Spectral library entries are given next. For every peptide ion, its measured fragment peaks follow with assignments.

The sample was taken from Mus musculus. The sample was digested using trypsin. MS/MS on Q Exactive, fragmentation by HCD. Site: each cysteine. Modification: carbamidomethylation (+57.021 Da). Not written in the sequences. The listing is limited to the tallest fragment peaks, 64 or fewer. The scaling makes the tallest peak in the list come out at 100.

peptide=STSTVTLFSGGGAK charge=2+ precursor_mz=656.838
- 98.060 (7)
- 101.071 (10) (internal GA-CO)
- 102.055 (7)
- 104.107 (37)
- 110.071 (24)
- 112.087 (6)
- 115.086 (6)
- 116.070 (23)
- 120.080 (30) (imm(F))
- 127.050 (6)
- 129.065 (6) (internal GA)
- 129.102 (45) (y1-H2O)
- 130.086 (20) (y1-NH3)
- 136.075 (36)
- 141.102 (9)
- 143.081 (27)
- 147.112 (26) (y1)
- 157.133 (6)
- 161.091 (25) (a2)
- 171.076 (31) (b2-H2O)
- 173.128 (13)
- 175.118 (15)
- 183.112 (8)
- 183.149 (10)
- 187.143 (6) (internal TL-CO)
- 189.086 (40) (b2)
- 200.139 (7) (y2-H2O)
- 201.123 (17) (y2-NH3)
- 204.650 (13)
- 204.662 (64)
- 211.144 (6)
- 215.138 (9) (internal TL)
- 224.139 (7)
- 226.117 (6)
- 240.097 (9)
- 240.133 (6)
- 244.165 (12)
- 249.159 (14)
- 258.108 (16) (b3-H2O)
- 258.144 (7) (y3-NH3)
- 270.144 (22)
- 272.123 (6)
- 275.169 (7) (y3)
- 302.873 (10)
- 323.135 (7)
- 330.140 (6)
- 332.192 (6) (y4)
- 341.145 (26)
- 359.155 (25) (b4-H2O)
- 389.213 (20) (y5)
- 440.212 (7)
- 458.227 (7) (b5-H2O)
- 476.245 (36) (y6)
- 523.253 (6)
- 541.260 (6)
- 623.313 (53) (y7)
- 651.343 (11)
- 736.396 (32) (y8)
- 837.444 (100)
- 869.457 (7)
- 927.491 (10)
- 936.512 (23) (y10)
- 1037.561 (11) (y11)
- 1124.590 (14) (y12)
Assignment confidence: firm

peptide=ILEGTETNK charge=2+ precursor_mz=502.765
- 70.065 (2)
- 72.081 (1)
- 74.060 (2) (imm(T))
- 84.045 (1) (imm(E-H2O))
- 84.081 (6) (imm(K-NH3))
- 86.097 (100) (imm(L/I))
- 86.100 (2)
- 86.112 (1)
- 86.481 (1)
- 102.055 (4) (imm(E))
- 110.071 (4)
- 120.080 (1)
- 129.102 (10) (y1-H2O)
- 130.086 (2) (y1-NH3)
- 147.112 (4) (y1)
- 175.118 (1)
- 187.070 (1) (internal EG)
- 196.775 (1)
- 199.169 (1)
- 199.180 (47) (a2)
- 199.190 (2)
- 205.085 (1)
- 205.094 (21)
- 215.138 (4) (internal LE-CO)
- 216.097 (1) (internal TN)
- 226.117 (3)
- 227.174 (12) (b2)
- 231.097 (2) (internal TE)
- 243.133 (3) (internal LE)
- 244.128 (1) (y2-NH3)
- 261.155 (9) (y2)
- 270.108 (3) (internal EGT-H2O)
- 288.117 (1) (internal EGT)
- 297.154 (2)
- 302.869 (2)
- 314.135 (1)
- 315.165 (4)
- 322.188 (1)
- 344.191 (1) (y3-H2O)
- 345.175 (2) (y3-NH3)
- 362.202 (11) (y3)
- 371.155 (1)
- 381.139 (2)
- 399.149 (2)
- 413.577 (1)
- 416.302 (2)
- 456.206 (1)
- 473.233 (2) (y4-H2O)
- 482.186 (2)
- 486.352 (1)
- 491.243 (2) (y4)
- 500.196 (3)
- 592.290 (2) (y5)
- 649.313 (15) (y6)
- 760.343 (10) (y7-H2O)
- 778.355 (23) (y7)
- 891.437 (8) (y8)
Assignment confidence: firm